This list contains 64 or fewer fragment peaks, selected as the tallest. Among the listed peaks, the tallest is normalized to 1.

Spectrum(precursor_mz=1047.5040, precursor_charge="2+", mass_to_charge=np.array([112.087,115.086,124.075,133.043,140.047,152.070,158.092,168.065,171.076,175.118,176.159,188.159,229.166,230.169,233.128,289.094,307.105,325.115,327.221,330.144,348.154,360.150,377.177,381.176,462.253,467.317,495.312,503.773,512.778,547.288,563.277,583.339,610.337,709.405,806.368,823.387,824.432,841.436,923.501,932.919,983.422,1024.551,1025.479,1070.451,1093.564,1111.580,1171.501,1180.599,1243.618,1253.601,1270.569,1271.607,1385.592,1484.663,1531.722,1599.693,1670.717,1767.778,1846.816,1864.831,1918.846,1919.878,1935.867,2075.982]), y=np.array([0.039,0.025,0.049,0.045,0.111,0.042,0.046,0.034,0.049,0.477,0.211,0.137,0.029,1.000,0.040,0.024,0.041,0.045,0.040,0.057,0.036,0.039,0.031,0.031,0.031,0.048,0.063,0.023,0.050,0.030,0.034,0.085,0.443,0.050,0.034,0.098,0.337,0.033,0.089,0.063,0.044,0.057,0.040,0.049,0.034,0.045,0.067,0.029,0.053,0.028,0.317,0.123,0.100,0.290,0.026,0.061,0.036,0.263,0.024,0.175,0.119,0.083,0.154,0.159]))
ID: [TMT6plex]-PPADVDVTSC[Carbamidomethyl]PYSVSDR (confidence 0.99)
PTMs: a TMT 6/10/11-plex tag on the N-terminus and carbamidomethylation on C10; Monoisotopic mass: 2092.9938 Da; Precursor error: -0.2 ppm; Share of listed intensity explained: 71%; Bonds covered: 13 of 16; Termini: one end was not made by the enzyme
Fragment annotation:
112.087,imm. R-NH3
133.043,imm. C(cam)
158.092,y1-NH3
175.118,y1
230.169,tag ion
327.221,b1
330.144,int(PYS-H2O)
348.154,int(PYS)
360.150,y3-NH3
377.177,y3
467.317,a3
495.312,b3
563.277,y5
610.337,b4
709.405,b5
806.368,y7-NH3
823.387,y7
824.432,b6
923.501,b7
983.422,y8
1024.551,b8
1070.451,y9
1093.564,b9-H2O
1111.580,b9
1171.501,y10
1243.618,a10
1253.601,b10-H2O
1270.569,y11
1271.607,b10
1385.592,y12
1484.663,y13
1531.722,b12
1599.693,y14
1670.717,y15
1767.778,y16
1919.878,b16

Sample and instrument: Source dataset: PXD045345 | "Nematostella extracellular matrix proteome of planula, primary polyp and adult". Source species: Nematostella vectensis. Conditions of this sample: material: decellularized mesoglea (extracellular matrix). Proteins were subjected to digestion with trypsin. Instrument: Q Exactive.